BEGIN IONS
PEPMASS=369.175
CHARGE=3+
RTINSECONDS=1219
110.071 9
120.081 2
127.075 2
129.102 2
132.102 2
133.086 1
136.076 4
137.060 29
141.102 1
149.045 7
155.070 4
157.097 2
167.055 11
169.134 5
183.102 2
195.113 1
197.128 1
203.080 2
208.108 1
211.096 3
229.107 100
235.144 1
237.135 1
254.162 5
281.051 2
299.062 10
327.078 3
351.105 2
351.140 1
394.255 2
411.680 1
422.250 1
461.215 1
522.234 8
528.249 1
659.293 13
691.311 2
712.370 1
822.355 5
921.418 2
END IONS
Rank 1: SPVYHSREM (prob. 0.99)
Modified residues: none
Chemical formula: C47H72N14O15S
Calculated mass: 1104.5022 Da
Explained intensity: 18%
Bond coverage: 4 of 8
Protein: tRNA (32-2'-O)-methyltransferase regulator THADA (THADA, Q6YHU6)
Position in protein: 1357-1365
Protein's organism: Homo sapiens
Observed mass: 1104.503 Da
Order taken from the database: S1-P2, S6-M9
Explained peaks: 110.07 -> imm(H), 136.08 -> imm(Y), 157.10 -> a_2+, 411.68 -> y_6++, 461.22 -> y_7++, 522.23 -> y_4+, 659.29 -> y_5+, 822.36 -> y_6+, 921.42 -> y_7+

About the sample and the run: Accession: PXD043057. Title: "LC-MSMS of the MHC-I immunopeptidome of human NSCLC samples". The sample material stems from Homo sapiens. The sample: material: lung tumor tissue; clinical group: non-small cell lung carcinoma; extract: MHC class I immunoprecipitation (W6/32), eluted peptides. Undigested sample; no protease applied. Run on orbitrap.